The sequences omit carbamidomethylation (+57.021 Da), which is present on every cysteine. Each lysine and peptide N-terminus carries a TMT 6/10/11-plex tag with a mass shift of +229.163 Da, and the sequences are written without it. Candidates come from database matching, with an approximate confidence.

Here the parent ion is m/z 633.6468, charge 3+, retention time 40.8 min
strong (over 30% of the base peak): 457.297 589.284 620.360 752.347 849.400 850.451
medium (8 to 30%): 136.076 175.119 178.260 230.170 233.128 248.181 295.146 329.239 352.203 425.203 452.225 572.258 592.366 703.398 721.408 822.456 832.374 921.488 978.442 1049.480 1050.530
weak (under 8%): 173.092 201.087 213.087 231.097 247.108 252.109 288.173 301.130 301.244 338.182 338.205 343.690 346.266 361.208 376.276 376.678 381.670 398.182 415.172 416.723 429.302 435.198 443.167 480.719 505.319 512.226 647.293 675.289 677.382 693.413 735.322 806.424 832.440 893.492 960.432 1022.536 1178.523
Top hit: VQYTEAEPYHNYR (near certain)
Modified residues: only the fixed ones; Theoretical neutral mass: 1897.9162 Da; Explained intensity: 86%; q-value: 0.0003; Species: Cricetulus griseus
Assigned peaks: 175.119 [y1], 338.182 [y2], 452.225 [y3], 589.284 [y4], 295.146 [y4^2], 752.347 [y5], 376.678 [y5^2], 849.400 [y6], 425.203 [y6^2], 978.442 [y7], 1049.480 [y8], 1178.523 [y9], 329.239 [b1], 457.297 [b2], 620.360 [b3], 721.408 [b4], 850.451 [b5], 921.488 [b6], 1050.530 [b7], 435.198 [y3-NH3], 572.258 [y4-NH3], 735.322 [y5-NH3], 832.374 [y6-NH3], 960.432 [y7-H2O], 480.719 [y7-H2O^2], 703.398 [b4-H2O], 832.440 [b5-H2O], 301.244 [a1], 429.302 [a2], 592.366 [a3], 693.413 [a4], 822.456 [a5], 893.492 [a6], 1022.536 [a7], 173.092 [internal EA-CO], 201.087 [internal EA], 213.087 [internal TE-H2O], 231.097 [internal TE], 252.109 [internal HN], 301.130 [internal YH], 398.182 [internal PYH], 415.172 [internal YHN], 512.226 [internal PYHN], 675.289 [internal PYHNY], 136.076 [immonium Y], 230.170 [whole tag]

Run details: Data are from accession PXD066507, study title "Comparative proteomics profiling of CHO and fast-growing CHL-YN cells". The sample analysed here came from Cricetulus griseus. Recorded for this sample: tmt channels: CHO-K1-IgG cells, CHL-YN-IgG cells, lung tissue (triplicates); fraction: 23. Proteins were digested with trypsin. For these measurements the instrument was Orbitrap Fusion Lumos and fragmentation was done by HCD.